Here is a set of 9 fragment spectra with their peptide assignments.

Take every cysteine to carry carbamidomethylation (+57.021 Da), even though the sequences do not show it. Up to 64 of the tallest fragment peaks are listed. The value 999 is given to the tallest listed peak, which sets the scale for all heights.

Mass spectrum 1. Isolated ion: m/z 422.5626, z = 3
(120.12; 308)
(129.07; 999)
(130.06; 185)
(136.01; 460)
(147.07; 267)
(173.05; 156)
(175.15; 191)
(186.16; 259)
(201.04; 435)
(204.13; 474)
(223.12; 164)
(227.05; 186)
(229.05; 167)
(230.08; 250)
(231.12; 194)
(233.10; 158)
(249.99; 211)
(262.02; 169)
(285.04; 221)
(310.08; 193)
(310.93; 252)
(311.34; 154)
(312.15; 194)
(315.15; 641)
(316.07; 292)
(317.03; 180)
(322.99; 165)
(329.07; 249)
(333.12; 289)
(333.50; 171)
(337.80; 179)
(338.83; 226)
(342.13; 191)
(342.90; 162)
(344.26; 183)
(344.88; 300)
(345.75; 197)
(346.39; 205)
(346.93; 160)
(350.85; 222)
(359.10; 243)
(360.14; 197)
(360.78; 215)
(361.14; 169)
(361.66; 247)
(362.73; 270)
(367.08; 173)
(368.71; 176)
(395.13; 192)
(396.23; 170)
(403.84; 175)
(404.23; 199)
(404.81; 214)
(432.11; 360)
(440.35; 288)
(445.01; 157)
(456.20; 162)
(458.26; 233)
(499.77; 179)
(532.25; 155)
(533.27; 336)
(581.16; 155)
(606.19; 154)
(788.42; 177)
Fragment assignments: 147.07 is y1 +K, 204.13 is y2 +G, 333.12 is y3 +E, 432.11 is y4 +V, 533.27 is y5 +T, 404.81 is y7++ +FQ, 230.08 is b2 +TK, 458.26 is b4 +VE, 367.08 is b6++ +FQ, 129.07 is y1-H2O, 315.15 is y3-H2O, 120.12 is F immonium
Top candidate: TKVEFQTVEGK (confident, 99%)
Backbone bonds with an ion: 7 of 10

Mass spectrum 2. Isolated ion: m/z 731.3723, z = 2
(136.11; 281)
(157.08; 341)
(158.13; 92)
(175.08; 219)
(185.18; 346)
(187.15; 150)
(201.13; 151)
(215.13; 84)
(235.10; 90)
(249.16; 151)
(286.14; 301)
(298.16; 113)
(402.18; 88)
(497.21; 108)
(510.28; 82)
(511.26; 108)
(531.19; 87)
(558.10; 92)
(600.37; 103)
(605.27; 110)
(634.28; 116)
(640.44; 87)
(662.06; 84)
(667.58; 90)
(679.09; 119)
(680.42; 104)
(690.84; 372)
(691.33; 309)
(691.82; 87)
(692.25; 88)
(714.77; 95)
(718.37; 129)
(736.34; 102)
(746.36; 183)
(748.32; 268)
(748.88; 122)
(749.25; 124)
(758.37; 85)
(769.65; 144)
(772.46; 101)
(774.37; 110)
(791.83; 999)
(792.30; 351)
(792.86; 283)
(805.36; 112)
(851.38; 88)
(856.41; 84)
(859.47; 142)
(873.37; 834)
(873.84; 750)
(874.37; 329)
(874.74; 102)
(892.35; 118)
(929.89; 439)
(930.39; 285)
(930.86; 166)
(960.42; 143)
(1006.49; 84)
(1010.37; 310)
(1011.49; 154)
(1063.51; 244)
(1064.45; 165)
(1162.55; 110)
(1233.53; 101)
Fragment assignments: 175.08 is y1 +R, 605.27 is y5, 718.37 is y6 +I, 805.36 is y7 +S, 892.35 is y8 +S, 1006.49 is y9 +N, 1063.51 is y10 +G, 1233.53 is y12 +GL, 286.14 is b3 +VEG, 157.08 is y1-H2O, 215.13 is y2-NH3, 201.13 is a2, 1064.45 is y10 13C
Top candidate: VEGLGNSSIEMLGR (probable, 90%)
Backbone bonds with an ion: 9 of 13

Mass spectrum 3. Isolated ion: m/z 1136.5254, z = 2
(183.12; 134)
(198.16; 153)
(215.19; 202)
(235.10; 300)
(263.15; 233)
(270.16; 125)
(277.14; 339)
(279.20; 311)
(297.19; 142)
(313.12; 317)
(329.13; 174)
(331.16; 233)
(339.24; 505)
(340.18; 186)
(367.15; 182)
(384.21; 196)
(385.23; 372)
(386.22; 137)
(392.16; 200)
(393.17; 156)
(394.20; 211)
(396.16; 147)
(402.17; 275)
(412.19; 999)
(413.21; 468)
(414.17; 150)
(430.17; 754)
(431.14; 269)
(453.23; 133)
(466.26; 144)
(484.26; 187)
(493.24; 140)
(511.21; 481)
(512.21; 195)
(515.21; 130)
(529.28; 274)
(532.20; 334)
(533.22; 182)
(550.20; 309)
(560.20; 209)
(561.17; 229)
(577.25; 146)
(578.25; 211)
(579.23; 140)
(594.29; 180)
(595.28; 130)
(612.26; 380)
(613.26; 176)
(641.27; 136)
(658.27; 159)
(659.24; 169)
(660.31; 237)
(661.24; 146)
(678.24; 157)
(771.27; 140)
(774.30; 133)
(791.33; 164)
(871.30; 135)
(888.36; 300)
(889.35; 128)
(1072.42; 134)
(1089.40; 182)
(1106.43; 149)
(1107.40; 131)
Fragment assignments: 279.20 is y2 +IF, 771.27 is y6, 215.19 is b2 +VD, 329.13 is b3 +N, 430.17 is b4 +T, 529.28 is b5 +V, 791.33 is b7 +FD, 1106.43 is b10 +SNN, 412.19 is b4-H2O, 511.21 is b5-H2O, 658.27 is b6-H2O, 659.24 is b6-NH3, 774.30 is b7-NH3, 1089.40 is b10-NH3, 402.17 is a4, 431.14 is b4 13C, 1107.40 is b10 13C
Top candidate: VDNTVFDSNNPLQGTDFEIF (probable, 90%)
Backbone bonds with an ion: 8 of 19

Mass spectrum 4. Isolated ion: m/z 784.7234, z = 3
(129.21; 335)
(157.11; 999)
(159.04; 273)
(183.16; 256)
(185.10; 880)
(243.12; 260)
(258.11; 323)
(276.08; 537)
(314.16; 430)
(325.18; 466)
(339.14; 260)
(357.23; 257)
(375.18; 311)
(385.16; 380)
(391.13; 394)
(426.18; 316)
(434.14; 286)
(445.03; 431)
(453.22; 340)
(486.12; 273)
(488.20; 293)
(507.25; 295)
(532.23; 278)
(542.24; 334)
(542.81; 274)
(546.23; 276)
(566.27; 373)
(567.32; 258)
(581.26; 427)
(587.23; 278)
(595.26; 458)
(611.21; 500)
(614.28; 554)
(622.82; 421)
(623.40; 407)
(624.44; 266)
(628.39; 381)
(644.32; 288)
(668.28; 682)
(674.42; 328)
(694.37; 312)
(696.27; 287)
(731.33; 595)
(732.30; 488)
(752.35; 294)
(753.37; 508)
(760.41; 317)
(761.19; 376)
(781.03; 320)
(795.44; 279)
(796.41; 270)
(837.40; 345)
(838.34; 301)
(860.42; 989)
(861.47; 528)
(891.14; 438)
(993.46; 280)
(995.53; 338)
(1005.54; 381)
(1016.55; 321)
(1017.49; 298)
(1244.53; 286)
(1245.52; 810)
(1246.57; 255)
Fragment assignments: 434.14 is y4, 581.26 is y5 +F, 694.37 is y6 +I, 795.44 is y7 +T, 1244.53 is y11, 622.82 is y11++, 696.27 is y12++ +F, 185.10 is b2 +LA, 761.19 is b7, 157.11 is a2, 546.23 is b10-H2O++ or b10-NH3++
Top candidate: LASVM[Oxidation]NELSFPTNHTIFTEGK (probable, 90%)
Backbone bonds with an ion: 8 of 20

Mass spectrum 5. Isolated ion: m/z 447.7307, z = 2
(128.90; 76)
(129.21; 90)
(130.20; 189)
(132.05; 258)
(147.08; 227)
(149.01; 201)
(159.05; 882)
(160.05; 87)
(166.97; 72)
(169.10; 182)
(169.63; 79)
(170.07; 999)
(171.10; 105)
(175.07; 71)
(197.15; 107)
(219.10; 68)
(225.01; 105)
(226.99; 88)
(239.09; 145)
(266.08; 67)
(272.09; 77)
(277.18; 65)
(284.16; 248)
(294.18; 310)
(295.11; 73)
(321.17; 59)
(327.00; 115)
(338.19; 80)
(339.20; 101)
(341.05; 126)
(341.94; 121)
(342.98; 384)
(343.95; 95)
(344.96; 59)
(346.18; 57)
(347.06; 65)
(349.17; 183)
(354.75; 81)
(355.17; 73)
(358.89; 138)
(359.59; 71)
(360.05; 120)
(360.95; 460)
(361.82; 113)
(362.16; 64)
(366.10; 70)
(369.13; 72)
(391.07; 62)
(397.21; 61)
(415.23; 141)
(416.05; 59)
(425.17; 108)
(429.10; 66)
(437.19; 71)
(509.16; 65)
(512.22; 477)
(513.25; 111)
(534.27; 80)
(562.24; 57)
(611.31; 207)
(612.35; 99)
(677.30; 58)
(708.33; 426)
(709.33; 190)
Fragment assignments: 147.08 is y1 +K, 294.18 is y2 +F, 425.17 is y3 +M, 512.22 is y4 +S, 611.31 is y5 +V, 708.33 is y6 +P, 354.75 is y6++, 284.16 is b2 +WP, 277.18 is y2-NH3, 266.08 is b2-H2O, 355.17 is a3, 513.25 is y4 13C, 612.35 is y5 13C, 709.33 is y6 13C
Top candidate: WPVSMFK (confident, 99%)
Backbone bonds with an ion: 6 of 6

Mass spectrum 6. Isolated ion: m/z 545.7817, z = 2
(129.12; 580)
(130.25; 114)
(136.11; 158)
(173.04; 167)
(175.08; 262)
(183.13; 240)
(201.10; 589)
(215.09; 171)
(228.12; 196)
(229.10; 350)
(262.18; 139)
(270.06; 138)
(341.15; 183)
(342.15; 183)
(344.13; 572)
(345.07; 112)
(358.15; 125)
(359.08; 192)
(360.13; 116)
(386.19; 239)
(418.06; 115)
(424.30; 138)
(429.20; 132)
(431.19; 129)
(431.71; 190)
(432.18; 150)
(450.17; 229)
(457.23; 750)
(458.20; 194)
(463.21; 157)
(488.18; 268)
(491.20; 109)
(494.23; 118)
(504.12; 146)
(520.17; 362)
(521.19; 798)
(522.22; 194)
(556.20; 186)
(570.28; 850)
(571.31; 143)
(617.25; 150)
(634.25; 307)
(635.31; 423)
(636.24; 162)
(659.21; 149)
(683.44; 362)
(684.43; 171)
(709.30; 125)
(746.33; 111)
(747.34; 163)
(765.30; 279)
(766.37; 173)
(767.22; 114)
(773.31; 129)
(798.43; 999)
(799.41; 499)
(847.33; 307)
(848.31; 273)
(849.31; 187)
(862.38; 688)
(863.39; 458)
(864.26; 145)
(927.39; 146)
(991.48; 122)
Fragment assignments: 175.08 is y1 +R, 450.17 is y3 +QM[Oxidation], 521.19 is y4 +A, 634.25 is y5 +L, 747.34 is y6 +L, 862.38 is y7 +D, 431.71 is y7++, 991.48 is y8 +E, 229.10 is b2 +VE, 344.13 is b3 +D, 457.23 is b4 +L, 570.28 is b5 +L, 432.18 is y3-H2O, 617.25 is y5-NH3, 201.10 is a2, 429.20 is a4, 458.20 is b4 13C, 522.22 is y4 13C, 571.31 is b5 13C, 863.39 is y7 13C
Top candidate: VEDLLAQM[Oxidation]R (confident, 99%)
Backbone bonds with an ion: 7 of 8

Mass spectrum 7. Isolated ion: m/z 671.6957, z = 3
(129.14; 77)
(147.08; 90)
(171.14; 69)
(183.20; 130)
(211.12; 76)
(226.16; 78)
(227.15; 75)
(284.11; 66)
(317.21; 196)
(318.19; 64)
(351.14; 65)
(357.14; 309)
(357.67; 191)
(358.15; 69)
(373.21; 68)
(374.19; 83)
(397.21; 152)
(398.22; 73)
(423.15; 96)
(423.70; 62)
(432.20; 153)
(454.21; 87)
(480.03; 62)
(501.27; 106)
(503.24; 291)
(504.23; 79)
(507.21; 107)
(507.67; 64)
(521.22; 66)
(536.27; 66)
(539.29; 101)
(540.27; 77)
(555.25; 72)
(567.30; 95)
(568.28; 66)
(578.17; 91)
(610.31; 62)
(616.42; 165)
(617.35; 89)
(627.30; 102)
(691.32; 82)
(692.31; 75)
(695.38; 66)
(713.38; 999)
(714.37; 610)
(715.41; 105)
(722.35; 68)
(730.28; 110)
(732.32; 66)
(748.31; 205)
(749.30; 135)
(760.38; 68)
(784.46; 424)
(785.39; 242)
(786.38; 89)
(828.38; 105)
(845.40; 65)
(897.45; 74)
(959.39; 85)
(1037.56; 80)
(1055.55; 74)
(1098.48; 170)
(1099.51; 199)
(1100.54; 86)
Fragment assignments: 147.08 is y1 +K, 317.21 is y3 +GL, 432.20 is y4 +D, 503.24 is y5 +A, 616.42 is y6 +L, 713.38 is y7 +P, 357.14 is y7++, 784.46 is y8 +A, 897.45 is y9 +L, 1055.55 is y11 +GT, 171.14 is b2 +IG, 397.21 is b4 +PE, 691.32 is b6 +FM[Oxidation], 748.31 is b7 +G, 845.40 is b8 +P, 423.15 is b8++, 129.14 is y1-H2O, 695.38 is y7-H2O, 1037.56 is y11-H2O, 730.28 is b7-H2O, 1098.48 is b11-H2O, 504.23 is y5 13C, 617.35 is y6 13C, 785.39 is y8 13C
Top candidate: IGPEFM[Oxidation]GPLGTLAPLADGLK (confident, 99%)
Backbone bonds with an ion: 14 of 19

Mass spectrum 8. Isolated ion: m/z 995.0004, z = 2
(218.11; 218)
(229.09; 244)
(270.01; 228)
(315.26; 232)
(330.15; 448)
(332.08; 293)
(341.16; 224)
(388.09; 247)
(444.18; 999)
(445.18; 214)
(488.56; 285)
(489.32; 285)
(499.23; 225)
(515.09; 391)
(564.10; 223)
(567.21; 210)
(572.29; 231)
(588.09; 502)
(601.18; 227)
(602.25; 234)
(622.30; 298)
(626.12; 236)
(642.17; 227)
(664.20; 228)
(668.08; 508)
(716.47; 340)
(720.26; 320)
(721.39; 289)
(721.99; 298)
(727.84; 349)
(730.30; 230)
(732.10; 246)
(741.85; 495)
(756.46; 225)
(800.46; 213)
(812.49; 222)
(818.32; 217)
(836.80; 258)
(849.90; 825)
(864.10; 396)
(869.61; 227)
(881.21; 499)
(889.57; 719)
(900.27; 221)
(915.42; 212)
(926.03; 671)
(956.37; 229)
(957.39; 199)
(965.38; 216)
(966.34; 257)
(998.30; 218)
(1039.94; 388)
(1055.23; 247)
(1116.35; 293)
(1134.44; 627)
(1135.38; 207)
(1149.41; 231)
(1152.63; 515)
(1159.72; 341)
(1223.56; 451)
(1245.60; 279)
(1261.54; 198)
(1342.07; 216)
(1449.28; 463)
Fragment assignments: 218.11 is y2 +AK, 444.18 is y4 +PE, 515.09 is y5 +A, 915.42 is y9, 567.21 is y11++ +FA, 1261.54 is y12 +Q, 881.21 is y16++, 229.09 is b2 +DL, 330.15 is a3, 572.29 is a5, 445.18 is y4 13C
Top candidate: DLEELKQFAASQNAPEAK (probable, 90%)
Backbone bonds with an ion: 7 of 17

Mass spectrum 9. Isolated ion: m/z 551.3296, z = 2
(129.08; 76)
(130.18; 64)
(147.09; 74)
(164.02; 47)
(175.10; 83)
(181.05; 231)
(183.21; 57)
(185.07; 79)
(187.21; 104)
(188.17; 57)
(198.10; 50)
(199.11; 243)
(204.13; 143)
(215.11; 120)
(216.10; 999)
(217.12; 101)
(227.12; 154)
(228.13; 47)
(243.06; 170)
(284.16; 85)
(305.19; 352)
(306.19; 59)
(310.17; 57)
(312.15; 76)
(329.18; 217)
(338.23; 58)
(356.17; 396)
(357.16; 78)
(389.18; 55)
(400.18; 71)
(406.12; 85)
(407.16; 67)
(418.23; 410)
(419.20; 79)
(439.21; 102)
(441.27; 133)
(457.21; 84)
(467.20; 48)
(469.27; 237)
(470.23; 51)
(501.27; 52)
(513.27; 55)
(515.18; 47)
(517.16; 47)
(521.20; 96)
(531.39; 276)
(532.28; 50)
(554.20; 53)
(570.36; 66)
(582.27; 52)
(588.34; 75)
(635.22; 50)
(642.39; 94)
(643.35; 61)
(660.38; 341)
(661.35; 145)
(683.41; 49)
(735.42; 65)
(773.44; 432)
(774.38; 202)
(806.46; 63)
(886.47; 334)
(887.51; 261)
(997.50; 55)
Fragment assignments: 147.09 is y1 +K, 204.13 is y2 +G, 305.19 is y3 +T, 418.23 is y4 +L, 531.39 is y5 +I, 660.38 is y6 +E, 773.44 is y7 +I, 886.47 is y8 +L, 216.10 is b2 +SQ, 329.18 is b3 +L, 129.08 is y1-H2O, 400.18 is y4-H2O, 513.27 is y5-H2O, 642.39 is y6-H2O, 997.50 is y9-NH3, 198.10 is b2-H2O, 199.11 is b2-NH3, 312.15 is b3-NH3, 554.20 is b5-NH3, 419.20 is y4 13C, 532.28 is y5 13C, 661.35 is y6 13C, 774.38 is y7 13C
Top candidate: SQLIEILTGK (confident, 99%)
Backbone bonds with an ion: 8 of 9

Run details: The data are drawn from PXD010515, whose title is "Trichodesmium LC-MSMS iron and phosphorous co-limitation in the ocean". The sample material stems from Trichodesmium erythraeum IMS101. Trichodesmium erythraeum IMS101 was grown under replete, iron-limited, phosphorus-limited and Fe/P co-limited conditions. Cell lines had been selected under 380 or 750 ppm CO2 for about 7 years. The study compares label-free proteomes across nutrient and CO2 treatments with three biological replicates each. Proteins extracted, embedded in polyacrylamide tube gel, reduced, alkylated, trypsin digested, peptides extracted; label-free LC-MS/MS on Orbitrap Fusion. Recorded for this sample: strain: IMS101. Digest: trypsin. Instrument of acquisition: Orbitrap Fusion. Fragment tolerance: 0.5 m/z.